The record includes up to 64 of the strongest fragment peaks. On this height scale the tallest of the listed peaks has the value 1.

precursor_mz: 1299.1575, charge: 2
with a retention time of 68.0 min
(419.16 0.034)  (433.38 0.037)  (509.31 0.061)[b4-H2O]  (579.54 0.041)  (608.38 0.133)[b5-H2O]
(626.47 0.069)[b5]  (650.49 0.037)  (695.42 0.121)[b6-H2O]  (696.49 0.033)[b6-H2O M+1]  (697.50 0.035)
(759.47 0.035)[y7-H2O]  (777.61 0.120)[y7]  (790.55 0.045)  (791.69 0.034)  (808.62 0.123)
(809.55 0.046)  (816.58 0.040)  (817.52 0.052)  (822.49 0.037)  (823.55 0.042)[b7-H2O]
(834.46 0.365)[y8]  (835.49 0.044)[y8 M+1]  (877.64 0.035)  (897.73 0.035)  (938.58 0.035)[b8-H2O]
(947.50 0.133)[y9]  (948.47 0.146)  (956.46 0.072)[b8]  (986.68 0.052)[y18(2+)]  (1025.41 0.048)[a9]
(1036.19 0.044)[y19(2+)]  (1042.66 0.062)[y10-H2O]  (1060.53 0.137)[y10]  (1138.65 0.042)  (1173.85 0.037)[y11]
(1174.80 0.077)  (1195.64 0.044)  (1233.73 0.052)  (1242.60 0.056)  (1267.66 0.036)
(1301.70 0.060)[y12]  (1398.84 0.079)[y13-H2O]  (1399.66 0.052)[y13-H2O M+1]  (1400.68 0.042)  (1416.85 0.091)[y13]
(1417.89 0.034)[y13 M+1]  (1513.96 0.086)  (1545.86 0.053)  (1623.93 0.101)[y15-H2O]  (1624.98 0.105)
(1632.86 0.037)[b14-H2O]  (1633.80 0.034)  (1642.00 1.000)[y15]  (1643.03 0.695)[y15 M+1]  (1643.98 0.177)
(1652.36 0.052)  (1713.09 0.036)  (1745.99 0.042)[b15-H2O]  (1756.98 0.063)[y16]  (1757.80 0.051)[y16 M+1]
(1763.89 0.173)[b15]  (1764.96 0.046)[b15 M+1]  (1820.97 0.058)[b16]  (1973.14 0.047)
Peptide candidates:
  DFTYVSQDPKDQLLLGPTYATPK (very strong)
PTMs: none
Theoretical neutral mass: 2596.3061 Da
Mass error: -2.2 ppm
Backbone bonds with an ion: 11 of 22
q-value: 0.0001
Taxon: Sus scrofa
Precursor neutral mass: 2596.300 Da
Order taken from the database: D1-Y4, S6-Q7, P9-K10, P17-K23

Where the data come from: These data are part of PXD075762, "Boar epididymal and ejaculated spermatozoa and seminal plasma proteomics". Taxon: Sus scrofa domesticus. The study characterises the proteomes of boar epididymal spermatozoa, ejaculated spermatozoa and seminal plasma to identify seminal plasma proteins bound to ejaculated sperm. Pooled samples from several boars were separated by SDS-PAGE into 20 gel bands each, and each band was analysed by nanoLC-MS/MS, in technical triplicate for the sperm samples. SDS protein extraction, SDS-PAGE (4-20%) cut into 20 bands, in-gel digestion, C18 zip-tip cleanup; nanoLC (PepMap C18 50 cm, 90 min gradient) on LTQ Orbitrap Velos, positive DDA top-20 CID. Sample details: strain: Pietrain; material: epididymal spermatozoa; health: mature fertile; fraction: gel band 14; extract: SDS extraction, SDS-PAGE in-gel tryptic digest. Protease for the digest: trypsin. MS/MS on LTQ Orbitrap Velos, fragmentation by CID. Fragment masses are of low resolution, good to about 0.5 m/z.